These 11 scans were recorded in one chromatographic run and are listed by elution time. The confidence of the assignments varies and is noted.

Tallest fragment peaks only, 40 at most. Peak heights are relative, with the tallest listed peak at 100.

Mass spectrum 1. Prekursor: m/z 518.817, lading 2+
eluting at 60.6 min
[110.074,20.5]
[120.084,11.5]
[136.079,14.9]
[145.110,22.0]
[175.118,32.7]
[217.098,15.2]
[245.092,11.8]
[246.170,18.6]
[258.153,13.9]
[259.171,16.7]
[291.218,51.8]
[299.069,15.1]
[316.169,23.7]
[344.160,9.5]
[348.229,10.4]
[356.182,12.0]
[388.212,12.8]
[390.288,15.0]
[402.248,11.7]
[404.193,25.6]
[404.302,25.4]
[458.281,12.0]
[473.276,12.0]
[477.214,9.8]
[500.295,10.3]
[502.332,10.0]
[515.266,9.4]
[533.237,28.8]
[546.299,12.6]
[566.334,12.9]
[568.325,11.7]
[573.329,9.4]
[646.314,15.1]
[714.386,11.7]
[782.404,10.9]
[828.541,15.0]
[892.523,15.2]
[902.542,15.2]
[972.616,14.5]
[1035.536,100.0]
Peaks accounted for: -
Top hit: no confident match

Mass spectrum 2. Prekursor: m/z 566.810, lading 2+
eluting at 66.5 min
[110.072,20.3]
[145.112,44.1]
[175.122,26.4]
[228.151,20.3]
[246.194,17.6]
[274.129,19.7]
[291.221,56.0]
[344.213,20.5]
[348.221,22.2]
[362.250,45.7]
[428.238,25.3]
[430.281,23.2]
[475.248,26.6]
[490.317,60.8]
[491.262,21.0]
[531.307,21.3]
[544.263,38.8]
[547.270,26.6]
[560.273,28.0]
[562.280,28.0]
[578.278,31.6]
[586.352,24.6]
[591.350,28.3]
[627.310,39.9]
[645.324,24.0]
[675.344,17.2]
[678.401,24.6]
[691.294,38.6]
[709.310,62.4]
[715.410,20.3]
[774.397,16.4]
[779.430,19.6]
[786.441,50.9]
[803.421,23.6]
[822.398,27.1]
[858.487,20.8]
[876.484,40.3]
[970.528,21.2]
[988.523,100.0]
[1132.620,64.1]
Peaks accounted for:
m/z 175.122: y1
m/z 430.281: y4
m/z 774.397: b7
m/z 786.441: y8
m/z 1132.620: prec
Top hit: [+144.1021]-MAEGVAALAR
Conf.: low, 50%

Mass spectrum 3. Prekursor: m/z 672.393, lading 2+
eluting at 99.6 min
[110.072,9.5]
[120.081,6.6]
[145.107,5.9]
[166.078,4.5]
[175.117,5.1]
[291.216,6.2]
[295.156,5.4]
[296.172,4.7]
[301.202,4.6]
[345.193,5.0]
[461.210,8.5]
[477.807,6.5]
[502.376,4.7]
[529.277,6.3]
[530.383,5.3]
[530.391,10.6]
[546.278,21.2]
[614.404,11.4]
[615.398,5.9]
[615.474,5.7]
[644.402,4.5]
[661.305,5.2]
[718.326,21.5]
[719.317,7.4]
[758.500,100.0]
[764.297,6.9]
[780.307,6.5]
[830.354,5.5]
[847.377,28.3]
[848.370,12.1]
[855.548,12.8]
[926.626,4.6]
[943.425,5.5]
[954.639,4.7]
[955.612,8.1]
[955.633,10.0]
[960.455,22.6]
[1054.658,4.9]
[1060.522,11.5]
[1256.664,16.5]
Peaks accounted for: -
Top hit: no reliable match

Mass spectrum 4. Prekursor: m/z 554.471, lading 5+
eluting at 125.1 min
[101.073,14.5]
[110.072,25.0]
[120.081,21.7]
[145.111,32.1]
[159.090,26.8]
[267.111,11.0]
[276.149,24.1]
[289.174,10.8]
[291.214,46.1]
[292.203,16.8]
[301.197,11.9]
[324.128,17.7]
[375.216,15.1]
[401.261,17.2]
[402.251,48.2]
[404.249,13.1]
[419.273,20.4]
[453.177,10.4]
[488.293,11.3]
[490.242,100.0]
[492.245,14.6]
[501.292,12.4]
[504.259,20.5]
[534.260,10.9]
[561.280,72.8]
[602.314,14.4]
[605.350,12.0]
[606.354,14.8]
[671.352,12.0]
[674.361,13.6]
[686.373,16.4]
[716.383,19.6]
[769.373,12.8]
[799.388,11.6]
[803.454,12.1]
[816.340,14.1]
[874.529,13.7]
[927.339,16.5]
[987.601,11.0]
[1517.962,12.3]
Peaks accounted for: -
Top hit: no reliable match

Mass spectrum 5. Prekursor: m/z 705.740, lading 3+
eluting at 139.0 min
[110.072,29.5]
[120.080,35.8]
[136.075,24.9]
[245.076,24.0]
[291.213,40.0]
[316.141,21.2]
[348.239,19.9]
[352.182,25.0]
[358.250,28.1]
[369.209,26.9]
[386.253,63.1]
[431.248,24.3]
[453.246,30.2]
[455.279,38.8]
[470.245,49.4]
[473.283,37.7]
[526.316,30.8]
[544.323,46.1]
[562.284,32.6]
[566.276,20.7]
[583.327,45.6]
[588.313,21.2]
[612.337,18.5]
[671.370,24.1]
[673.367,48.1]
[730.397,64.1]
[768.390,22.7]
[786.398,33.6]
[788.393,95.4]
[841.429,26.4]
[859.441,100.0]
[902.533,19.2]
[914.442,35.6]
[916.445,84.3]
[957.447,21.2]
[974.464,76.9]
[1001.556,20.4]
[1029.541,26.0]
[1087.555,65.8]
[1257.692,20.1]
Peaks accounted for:
m/z 120.080: imm F
m/z 291.213: y1
m/z 473.283: b6^2
Top hit: [+144.1021]-LNFK[+144.1021]GPK[+144.1021]MEAM[+15.9949]EK[+144.1021]
Conf.: very low, 20%
Also possible: [+144.1021]-LNFK[+144.1021]GPK[+144.1021]M[+15.9949]EAMEK[+144.1021] - very low, 15%
These differ only in where the modification sits.
Probable co-eluting peptide: [+144.1021]-AGLSAEDAGILDEFLTHGR/3 at m/z 706.03, with b3 386.253, y4 470.245, b5 544.323, y5 583.327, b6 673.367, y6 730.397, b7 788.393, y7 859.441, b9 916.445, y8 974.464, y9 1087.555

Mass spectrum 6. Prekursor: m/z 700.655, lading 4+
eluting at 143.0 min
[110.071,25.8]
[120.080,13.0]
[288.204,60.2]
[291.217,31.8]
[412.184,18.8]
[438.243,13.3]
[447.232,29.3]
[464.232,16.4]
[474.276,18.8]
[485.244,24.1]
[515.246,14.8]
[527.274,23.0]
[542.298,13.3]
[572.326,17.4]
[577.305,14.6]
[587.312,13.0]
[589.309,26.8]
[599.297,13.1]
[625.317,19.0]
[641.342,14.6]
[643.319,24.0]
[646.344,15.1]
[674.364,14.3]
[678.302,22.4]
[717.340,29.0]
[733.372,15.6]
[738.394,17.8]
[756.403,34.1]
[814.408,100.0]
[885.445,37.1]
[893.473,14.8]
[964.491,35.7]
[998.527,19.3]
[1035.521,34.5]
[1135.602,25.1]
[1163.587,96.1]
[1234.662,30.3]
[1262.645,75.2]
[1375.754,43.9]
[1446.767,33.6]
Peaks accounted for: -
Top hit: unidentified

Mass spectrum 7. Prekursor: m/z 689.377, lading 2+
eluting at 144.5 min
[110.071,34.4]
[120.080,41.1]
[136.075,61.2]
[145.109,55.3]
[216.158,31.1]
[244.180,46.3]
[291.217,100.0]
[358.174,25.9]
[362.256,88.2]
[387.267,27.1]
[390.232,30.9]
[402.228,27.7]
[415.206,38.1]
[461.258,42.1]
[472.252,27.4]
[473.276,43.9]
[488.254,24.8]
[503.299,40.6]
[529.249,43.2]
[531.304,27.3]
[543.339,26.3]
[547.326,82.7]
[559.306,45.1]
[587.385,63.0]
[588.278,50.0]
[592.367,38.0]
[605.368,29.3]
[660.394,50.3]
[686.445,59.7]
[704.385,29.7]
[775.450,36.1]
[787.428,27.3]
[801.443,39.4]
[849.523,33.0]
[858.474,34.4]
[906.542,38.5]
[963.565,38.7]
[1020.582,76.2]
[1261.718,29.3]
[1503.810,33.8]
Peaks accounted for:
m/z 145.109: intact tag
Top hit: [+144.1021]-RWIETELMR
Conf.: very low, 25%
Also possible: [+42.0106]-SK[+144.1021]TVWPMAK[+144.1021] - very low, 5%
More than one peptide fits the precursor and some of the fragments.

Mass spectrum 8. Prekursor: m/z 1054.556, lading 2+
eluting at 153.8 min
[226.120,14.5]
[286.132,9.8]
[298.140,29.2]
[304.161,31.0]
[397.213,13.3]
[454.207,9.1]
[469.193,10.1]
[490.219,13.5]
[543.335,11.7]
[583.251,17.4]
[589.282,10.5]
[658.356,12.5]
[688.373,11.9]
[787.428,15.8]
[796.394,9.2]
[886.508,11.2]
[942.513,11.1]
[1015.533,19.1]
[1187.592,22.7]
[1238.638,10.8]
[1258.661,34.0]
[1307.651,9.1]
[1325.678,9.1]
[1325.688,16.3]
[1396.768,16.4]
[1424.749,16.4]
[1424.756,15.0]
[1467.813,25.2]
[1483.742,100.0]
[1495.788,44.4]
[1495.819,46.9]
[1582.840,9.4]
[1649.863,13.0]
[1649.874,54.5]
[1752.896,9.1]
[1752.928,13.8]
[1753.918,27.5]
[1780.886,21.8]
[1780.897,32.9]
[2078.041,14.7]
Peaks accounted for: -
Top hit: no reliable match

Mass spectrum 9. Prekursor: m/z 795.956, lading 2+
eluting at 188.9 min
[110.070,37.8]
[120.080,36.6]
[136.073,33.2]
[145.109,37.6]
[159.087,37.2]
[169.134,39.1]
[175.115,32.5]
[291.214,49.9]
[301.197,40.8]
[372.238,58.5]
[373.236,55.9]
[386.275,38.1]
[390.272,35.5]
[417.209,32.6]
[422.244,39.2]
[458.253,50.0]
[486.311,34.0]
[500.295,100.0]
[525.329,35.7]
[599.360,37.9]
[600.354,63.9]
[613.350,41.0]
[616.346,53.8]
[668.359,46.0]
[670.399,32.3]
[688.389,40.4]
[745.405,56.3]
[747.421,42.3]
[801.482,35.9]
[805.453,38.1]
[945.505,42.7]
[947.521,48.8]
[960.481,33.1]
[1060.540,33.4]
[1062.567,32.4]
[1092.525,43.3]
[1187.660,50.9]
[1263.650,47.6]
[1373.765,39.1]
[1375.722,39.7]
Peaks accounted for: -
Top hit: none found

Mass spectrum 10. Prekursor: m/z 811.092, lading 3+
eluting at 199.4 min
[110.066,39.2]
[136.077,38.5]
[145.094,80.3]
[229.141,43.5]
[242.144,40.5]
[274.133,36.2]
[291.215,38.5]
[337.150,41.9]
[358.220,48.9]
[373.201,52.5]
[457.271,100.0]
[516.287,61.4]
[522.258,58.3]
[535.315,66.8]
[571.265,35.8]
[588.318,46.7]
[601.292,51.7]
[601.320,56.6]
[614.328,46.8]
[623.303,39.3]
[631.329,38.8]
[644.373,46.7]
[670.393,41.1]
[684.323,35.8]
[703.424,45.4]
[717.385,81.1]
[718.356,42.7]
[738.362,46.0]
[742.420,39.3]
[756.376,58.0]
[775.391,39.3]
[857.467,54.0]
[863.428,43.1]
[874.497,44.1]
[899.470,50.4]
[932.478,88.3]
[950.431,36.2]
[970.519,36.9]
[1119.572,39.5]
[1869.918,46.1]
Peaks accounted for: -
Top hit: not identified

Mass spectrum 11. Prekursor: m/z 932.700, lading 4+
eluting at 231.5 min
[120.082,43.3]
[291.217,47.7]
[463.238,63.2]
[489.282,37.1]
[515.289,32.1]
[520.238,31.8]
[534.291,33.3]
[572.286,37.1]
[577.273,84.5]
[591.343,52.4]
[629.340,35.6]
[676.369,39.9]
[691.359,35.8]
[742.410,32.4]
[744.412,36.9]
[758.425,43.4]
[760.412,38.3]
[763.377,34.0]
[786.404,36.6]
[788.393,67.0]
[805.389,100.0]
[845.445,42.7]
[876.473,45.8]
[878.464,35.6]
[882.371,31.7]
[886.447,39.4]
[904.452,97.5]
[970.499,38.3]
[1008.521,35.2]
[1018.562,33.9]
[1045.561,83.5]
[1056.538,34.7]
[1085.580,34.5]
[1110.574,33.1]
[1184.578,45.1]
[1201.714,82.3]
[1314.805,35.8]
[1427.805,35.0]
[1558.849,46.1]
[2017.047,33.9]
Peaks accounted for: -
Top hit: unknown

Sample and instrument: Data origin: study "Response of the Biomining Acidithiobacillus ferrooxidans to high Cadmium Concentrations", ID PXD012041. Biological source: Acidithiobacillus ferrooxidans ATCC 53993. Cells washed, sonicated; proteins precipitated, reduced (TCEP), alkylated (MMTS), trypsin-digested, iTRAQ 4-plex labelled (114 control, 115 adapted 100 mM CdSO4, 116 75 mM CdSO4 shock), pooled; nanoLC C18 250 min gradient, TripleTOF 5600 IDA. Conditions of this sample: strain: ATCC 53993; material: cells; itraq mix: control (114), adapted to 100 mM CdSO4 (115), 60 min shock in 75 mM CdSO4 (116). The proteins underwent trypsin digestion. The mass spectrometer used for acquisition was TripleTOF 5600.